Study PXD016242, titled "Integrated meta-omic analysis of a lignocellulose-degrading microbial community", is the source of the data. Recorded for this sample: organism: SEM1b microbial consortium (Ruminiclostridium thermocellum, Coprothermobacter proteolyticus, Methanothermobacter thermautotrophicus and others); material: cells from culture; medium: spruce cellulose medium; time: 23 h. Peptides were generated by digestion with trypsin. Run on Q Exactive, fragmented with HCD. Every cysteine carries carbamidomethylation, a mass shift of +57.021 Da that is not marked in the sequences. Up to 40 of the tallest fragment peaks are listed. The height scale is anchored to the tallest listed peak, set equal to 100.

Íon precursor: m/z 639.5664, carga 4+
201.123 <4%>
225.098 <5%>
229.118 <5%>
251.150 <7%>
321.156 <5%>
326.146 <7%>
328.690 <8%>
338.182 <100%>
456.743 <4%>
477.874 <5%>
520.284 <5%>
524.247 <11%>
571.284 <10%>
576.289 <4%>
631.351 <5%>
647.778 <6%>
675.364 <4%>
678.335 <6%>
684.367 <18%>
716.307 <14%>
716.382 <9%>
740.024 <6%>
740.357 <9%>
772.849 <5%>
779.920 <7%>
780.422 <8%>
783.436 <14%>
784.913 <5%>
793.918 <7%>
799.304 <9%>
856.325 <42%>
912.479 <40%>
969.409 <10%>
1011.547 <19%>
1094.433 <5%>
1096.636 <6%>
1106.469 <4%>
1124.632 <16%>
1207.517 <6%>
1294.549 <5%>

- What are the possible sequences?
  AIDRDIVEVLHSTHIGCDADYR
Posterior probability: 99%

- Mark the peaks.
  {"y2": 338.18, "y7": 856.33, "b8": 912.48, "b9": 1011.55, "b6": 684.37, "b10": 1124.63, "y12(2+)": 716.31, "b7": 783.44, "y4": 524.25, "b5": 571.28, "y8": 969.41, "b13-H2O(2+)": 716.38, "y6": 799.30, "b20(3+)+i": 740.36, "b14(2+)": 793.92, "internal-LH": 251.15, "internal-HST": 326.15, "y10": 1207.52, "b20(3+)": 740.02, "y11(2+)": 647.78, "a10": 1096.64, "y13(2+)": 772.85, "b11(2+)": 631.35, "b14-H2O(2+)": 784.91, "y2-NH3": 321.16, "y12(3+)": 477.87, "internal-HS": 225.10, "internal-ID": 229.12, "y11": 1294.55, "y9": 1106.47, "b8(2+)": 456.74, "internal-ID-CO": 201.12}

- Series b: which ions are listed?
  b5, b6, b7, b8, b9, b10, b11, b14 and b20.